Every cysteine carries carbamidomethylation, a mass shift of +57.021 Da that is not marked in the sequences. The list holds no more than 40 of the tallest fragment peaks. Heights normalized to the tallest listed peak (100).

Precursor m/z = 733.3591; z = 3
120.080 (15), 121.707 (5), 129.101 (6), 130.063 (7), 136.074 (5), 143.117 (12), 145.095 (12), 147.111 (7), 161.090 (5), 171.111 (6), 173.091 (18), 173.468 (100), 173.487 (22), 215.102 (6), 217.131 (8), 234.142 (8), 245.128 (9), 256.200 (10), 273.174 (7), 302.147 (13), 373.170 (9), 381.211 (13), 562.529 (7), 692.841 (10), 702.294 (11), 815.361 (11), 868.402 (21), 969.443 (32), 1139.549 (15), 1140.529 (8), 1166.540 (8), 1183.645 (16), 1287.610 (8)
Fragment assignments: imm(F) = 120.080, y1-18 = 129.101, a2 = 145.095, y1 = 147.111, b2 = 173.091, y2 = 234.142, internal PFG = 302.147, b4 = 373.170, y3 = 381.211, b7 = 702.294, b8 = 815.361, y8 = 868.402, y9 = 969.443, y11 = 1139.549
Top candidate: TAEAVDDIPFGITSDDAVFSK
Estimated confidence: fairly confident
Other possibilities: nothing close
PTMs: none
Formula: C97H148N22O36
Calculated monoisotopic mass: 2197.0427 Da
Precursor error: +5.8 ppm
Share of listed intensity explained: 42%
Bond coverage: 10 of 20
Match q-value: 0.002
Protein: protein disulfide-isomerase (ROHU_002635, A0A498M105)
Location: 173-193
Observed mass: 2197.055 Da

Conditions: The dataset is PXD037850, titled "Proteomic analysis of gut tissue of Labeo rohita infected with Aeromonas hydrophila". Biological source: Labeo rohita. The sample: material: intestine tissue; treatment: vehicle (PBS injection); time: 48 hours post infection. The digest was prepared with trypsin. Spectra from Orbitrap Fusion, fragmentation method HCD.